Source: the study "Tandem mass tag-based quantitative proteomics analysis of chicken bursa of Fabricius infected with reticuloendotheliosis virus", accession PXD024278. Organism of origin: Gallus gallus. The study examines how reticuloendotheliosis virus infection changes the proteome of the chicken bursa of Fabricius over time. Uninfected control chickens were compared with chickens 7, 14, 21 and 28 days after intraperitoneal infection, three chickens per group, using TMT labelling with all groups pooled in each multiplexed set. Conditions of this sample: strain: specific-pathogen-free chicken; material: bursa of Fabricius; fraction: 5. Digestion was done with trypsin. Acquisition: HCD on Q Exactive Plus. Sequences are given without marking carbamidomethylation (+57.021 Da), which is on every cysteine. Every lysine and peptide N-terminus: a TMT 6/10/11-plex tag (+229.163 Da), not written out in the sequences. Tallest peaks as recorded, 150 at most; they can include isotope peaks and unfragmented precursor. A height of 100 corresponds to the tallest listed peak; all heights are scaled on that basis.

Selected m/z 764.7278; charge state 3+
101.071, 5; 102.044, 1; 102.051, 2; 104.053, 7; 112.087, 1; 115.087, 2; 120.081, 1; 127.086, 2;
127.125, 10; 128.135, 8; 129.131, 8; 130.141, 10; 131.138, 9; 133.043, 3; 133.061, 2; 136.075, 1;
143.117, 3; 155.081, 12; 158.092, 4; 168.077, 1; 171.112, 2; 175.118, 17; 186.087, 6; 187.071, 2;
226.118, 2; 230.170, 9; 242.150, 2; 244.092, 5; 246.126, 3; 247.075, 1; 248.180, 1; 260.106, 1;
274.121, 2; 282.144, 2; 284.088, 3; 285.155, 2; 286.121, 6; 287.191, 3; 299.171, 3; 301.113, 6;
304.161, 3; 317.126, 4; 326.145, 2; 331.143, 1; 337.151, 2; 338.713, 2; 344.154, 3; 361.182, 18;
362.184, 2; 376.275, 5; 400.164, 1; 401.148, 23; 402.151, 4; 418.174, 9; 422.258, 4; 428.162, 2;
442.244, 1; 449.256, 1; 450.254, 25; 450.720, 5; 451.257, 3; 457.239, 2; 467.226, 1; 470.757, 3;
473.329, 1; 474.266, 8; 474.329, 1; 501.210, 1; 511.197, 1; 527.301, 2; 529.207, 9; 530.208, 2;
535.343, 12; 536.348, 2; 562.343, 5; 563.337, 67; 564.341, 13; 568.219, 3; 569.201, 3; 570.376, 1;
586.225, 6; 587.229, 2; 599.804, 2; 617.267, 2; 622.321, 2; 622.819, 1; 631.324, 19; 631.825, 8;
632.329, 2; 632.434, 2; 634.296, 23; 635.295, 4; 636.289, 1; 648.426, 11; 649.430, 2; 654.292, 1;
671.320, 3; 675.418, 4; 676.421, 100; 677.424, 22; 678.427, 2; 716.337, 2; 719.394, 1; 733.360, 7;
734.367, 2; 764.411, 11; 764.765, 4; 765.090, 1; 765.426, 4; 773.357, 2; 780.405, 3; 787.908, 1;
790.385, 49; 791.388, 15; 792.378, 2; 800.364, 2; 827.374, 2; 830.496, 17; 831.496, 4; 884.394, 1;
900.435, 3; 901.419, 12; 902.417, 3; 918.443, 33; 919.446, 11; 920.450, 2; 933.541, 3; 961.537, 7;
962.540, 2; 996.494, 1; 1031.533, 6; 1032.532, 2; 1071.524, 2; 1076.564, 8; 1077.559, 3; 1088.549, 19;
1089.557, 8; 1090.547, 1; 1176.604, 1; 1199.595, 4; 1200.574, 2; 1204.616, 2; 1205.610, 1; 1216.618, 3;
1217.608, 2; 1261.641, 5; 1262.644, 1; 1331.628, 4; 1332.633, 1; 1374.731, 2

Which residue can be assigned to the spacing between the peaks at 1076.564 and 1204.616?
Gap 128.052: glutamine (Q), residue mass 128.059.

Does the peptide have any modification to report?
No, nothing to report.

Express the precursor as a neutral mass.
2291.162 Da, where the mass equals 3 times (m/z − 1.00728).

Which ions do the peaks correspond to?
175.12 y(1)
304.16 y(2)
361.18 y(3)
474.27 y(4)
634.30 y(5)
733.36 y(6)
790.39 y(7)
918.44 y(8)
1031.53 y(9)
1088.55 y(10)
1331.63 y(12)
287.19 b(1)
450.25 b(2)
563.34 b(3)
676.42 b(4)
830.50 b(6)
961.54 b(7)
1076.56 b(8)
1204.62 b(9)
1261.64 b(10)
1374.73 b(11)
158.09 y(1)-NH3
344.15 y(3)-NH3
457.24 y(4)-NH3
617.27 y(5)-NH3
716.34 y(6)-NH3
773.36 y(7)-NH3
900.44 y(8)-H2O
901.42 y(8)-NH3
450.72 y(8)-H2O++
1071.52 y(10)-NH3
599.80 y(11)-H2O++
800.36 y(15)-NH3++
422.26 a(2)
535.34 a(3)
648.43 a(4)
933.54 a(7)
127.09 internal PG-CO
143.12 internal GL-CO
155.08 internal PG
171.11 internal GL
186.09 internal QG
187.07 internal GE
242.15 internal LQ
244.09 internal DQ
246.13 internal CI-CO
247.08 internal MD
260.11 internal VC
274.12 internal CI
285.16 internal QGV
286.12 internal PGM
299.17 internal QGL
301.11 internal DQG
317.13 internal GVC
331.14 internal CIG
401.15 internal PGMD
529.21 internal PGMDQ
586.23 internal PGMDQG
101.07 immonium Q
104.05 immonium M
112.09 immonium R-NH3
133.04 immonium C(cam)
136.08 immonium Y
230.17 intact tag
127.13 tag reporter
128.14 tag reporter
129.13 tag reporter
130.14 tag reporter
131.14 tag reporter
362.18 y(3) M+1
402.15 internal PGMD M+1
451.26 b(2) M+1
530.21 internal PGMDQ M+1
536.35 a(3) M+1
564.34 b(3) M+1
587.23 internal PGMDQG M+1
635.30 y(5) M+1
649.43 a(4) M+1
677.42 b(4) M+1
678.43 b(4) M+2
734.37 y(6) M+1
791.39 y(7) M+1
831.50 b(6) M+1
902.42 y(8)-NH3 M+1
919.45 y(8) M+1
920.45 y(8) M+2
962.54 b(7) M+1
1032.53 y(9) M+1
1077.56 b(8) M+1
1089.56 y(10) M+1
1205.61 b(9) M+1
1262.64 b(10) M+1
1332.63 y(12) M+1

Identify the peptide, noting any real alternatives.
GYIIPGMDQGLQGVCIGER
Assignment confidence: 99%

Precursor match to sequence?
We calculate m/z 764.7274, so the error is +0.5 ppm.

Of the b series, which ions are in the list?
b1, b2, b3, b4, b6, b7, b8, b9, b10 and b11.

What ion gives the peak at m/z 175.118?
The peak at m/z 175.118 is y(1): the last residue (R), charge 1+.